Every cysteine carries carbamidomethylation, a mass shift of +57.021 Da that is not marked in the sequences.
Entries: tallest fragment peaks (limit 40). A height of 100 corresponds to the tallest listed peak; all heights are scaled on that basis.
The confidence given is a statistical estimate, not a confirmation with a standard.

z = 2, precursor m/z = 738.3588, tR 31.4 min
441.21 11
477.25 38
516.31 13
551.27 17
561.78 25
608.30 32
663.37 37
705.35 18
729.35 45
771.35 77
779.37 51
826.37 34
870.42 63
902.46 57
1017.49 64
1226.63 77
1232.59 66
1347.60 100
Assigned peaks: y4 477.25; y5 608.30; y6 771.35; y7 870.42; y8 1017.49; y10 1232.59; y11 1347.60; b6 705.35; y9-NH3^2 551.27; b4-H2O 441.21; parent-H2O^2 729.35
Hits:
1. KDNTFVYMCGLK (very high, 99%)
PTMs: only the fixed ones; Chemical formula: C65H102N16O19S2; Calculated mass: 1474.6949 Da; Precursor error: +5.5 ppm; Explained intensity: 64%; Backbone bonds with an ion: 7 of 11; Observed mass: 1474.703 Da

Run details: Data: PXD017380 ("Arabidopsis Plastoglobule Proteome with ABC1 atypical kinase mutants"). The sample material stems from Arabidopsis thaliana. Sample conditions: strain: Col-0; time: 2.5 weeks growth; medium: soil, 16 hour photoperiod. Proteins were proteolysed with trypsin. Spectra from Q Exactive.